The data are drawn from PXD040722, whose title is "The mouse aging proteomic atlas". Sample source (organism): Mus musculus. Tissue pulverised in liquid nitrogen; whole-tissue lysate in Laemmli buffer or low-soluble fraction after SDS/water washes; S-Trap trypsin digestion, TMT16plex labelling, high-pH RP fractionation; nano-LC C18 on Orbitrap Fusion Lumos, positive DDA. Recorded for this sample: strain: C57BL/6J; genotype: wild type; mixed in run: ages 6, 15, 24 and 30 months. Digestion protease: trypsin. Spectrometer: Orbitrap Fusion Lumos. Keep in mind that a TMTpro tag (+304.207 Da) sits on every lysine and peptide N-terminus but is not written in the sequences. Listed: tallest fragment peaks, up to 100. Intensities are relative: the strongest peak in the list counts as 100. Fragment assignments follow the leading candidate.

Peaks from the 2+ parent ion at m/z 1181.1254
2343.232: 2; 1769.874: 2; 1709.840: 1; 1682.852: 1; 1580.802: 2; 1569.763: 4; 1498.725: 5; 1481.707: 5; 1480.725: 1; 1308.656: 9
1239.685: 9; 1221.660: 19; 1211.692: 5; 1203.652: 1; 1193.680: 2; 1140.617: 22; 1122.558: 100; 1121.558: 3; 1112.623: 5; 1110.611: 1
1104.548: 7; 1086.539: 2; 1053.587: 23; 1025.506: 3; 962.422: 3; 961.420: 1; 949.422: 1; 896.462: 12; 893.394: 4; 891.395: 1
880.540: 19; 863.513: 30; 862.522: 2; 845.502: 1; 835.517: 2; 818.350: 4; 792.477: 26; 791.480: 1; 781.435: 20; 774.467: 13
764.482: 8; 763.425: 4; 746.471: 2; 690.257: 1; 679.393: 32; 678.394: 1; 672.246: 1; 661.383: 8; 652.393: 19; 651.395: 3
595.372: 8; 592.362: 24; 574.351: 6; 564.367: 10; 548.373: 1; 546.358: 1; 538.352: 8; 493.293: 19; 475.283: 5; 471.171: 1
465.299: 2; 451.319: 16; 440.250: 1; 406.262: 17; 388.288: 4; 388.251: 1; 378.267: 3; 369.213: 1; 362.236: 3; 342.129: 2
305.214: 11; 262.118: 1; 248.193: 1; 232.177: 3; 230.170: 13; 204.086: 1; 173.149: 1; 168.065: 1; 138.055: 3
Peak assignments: 262.118 [int AW(kyn)] | 305.214 [whole tag] | 342.129 [int PED] | 378.267 [a1] | 406.262 [b1] | 451.319 [y1] | 465.299 [a2] | 471.171 [int PEDE] | 475.283 [b2-H2O] | 493.293 [b2] | 538.352 [y2] | 564.367 [a3] | 574.351 [b3-H2O] | 592.362 [b3] | 595.372 [y3] | 651.395 [a4] | 652.393 [y4] | 661.383 [b4-H2O] | 679.393 [b4] | 763.425 [y5-H2O] | 764.482 [a5] | 774.467 [b5-H2O] | 781.435 [y5] | 792.477 [b5] | 835.517 [a6] | 845.502 [b6-H2O] | 863.513 [b6] | 896.462 [y6] | 1025.506 [y7] | 1053.587 [b7] | 1104.548 [y8-H2O] | 1112.623 [a8] | 1122.558 [y8] | 1140.617 [b8] | 1211.692 [a9] | 1239.685 [b9] | 1308.656 [y10] | 1480.725 [y11-H2O] | 1481.707 [y11-NH3] | 1498.725 [y11] | 1569.763 [y12] | 1580.802 [b12] | 1682.852 [y13] | 1709.840 [b13] | 1769.874 [y14]
Candidates: {"TSVSLAW(kyn)SVPEDEGGSK": "90%"}
Formula: C90[13C]14H167N21[15N]4O36
Theoretical neutral mass: 2360.2357 Da
Precursor error: +0.2 ppm
Organism: Mus musculus
Order not fixed by the main ion series: none